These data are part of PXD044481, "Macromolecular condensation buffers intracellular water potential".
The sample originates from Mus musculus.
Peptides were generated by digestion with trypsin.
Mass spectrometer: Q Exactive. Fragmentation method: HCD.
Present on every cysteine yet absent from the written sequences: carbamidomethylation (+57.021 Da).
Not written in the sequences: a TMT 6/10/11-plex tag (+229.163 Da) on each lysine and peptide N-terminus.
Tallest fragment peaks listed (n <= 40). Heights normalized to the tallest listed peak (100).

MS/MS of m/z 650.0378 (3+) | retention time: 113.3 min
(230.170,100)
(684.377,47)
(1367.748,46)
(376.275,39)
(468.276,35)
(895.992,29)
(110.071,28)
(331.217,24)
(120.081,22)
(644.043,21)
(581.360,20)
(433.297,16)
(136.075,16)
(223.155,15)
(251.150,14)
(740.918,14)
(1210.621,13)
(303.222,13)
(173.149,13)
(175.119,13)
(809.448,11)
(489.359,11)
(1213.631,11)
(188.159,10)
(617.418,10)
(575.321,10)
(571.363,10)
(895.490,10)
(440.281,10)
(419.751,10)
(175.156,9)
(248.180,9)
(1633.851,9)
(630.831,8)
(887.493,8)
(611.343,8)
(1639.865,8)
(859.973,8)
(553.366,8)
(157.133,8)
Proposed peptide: THLPGFVEQAGALK, carrying a sodium ion in place of a proton (+21.982 Da) at an undetermined site, probability 0.90
Species: Mus musculus; Measured neutral mass: 1947.092 Da
Identified fragments: y1 at 376.275, y2 at 489.359, y4 at 617.418, y11 at 1367.748, y11++ at 684.377, y12++ at 740.918, y13++ at 809.448, b1 at 331.217, b2 at 468.276, b3 at 581.360, b9++ at 630.831, a1 at 303.222, a2 at 440.281, a3 at 553.366, HL-CO internal at 223.155, HL internal at 251.150, immonium H at 110.071, immonium F at 120.081, cleaved tag at 230.170